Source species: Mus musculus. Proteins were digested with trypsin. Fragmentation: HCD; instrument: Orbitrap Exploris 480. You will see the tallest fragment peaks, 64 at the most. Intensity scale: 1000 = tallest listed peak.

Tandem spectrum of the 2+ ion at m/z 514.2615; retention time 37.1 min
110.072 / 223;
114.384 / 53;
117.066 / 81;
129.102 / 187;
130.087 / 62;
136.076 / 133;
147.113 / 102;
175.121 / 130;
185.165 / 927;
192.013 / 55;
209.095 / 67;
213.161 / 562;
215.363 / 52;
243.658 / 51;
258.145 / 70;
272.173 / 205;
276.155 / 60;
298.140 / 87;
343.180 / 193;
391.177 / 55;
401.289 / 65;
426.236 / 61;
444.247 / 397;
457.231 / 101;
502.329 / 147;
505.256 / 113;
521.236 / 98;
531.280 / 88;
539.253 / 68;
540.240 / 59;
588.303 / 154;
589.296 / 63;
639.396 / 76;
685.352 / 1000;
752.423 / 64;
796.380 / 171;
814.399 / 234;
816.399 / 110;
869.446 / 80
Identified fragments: 175.12 y1 +R, 531.28 y5, 685.35 y7 +GP, 343.18 y7++, 814.40 y8 +E, 457.23 y9++ +V, 796.38 b8, 505.26 prec-H2O++
Likeliest peptide: NVEGPEGLGR
Estimated probability: 75%
Competing matches: NVEPGEGLGR 20%
Neutral mass: 1026.508 Da